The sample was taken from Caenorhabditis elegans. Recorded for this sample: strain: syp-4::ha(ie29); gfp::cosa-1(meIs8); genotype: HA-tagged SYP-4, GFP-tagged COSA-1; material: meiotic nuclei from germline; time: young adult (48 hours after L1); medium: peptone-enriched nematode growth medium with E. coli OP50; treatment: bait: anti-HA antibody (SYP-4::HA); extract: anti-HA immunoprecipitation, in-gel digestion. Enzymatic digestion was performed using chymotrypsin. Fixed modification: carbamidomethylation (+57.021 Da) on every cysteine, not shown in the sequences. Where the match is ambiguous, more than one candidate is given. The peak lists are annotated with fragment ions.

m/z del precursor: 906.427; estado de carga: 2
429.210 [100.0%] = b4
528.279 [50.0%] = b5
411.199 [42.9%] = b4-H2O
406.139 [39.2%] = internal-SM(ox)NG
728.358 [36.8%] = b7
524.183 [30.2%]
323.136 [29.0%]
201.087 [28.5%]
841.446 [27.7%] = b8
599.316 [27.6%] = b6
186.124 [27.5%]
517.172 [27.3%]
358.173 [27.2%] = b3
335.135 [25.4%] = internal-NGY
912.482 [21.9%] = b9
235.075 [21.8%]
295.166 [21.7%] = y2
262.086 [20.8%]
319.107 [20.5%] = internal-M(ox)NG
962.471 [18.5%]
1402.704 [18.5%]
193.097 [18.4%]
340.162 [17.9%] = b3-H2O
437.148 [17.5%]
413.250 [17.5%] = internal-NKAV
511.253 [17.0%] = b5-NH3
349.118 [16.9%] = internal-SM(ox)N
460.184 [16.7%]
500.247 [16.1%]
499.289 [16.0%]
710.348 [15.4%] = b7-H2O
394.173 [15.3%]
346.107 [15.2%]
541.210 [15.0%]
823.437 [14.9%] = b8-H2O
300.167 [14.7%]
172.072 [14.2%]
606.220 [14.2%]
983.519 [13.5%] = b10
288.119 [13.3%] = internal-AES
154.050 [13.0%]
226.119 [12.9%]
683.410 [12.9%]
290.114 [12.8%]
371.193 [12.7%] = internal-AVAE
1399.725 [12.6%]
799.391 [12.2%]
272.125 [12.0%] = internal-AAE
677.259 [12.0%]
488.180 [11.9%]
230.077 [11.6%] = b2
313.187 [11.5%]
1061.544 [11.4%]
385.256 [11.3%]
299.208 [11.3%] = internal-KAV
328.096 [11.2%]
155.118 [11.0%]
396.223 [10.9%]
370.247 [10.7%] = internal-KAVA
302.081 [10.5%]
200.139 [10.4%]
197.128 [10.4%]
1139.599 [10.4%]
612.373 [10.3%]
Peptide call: DNKAVAEIAAESM(ox)NGYL
Confidence: 0.99
PTMs: oxidation on M13
Intensity explained: 50%
Bonds covered: 10 of 16
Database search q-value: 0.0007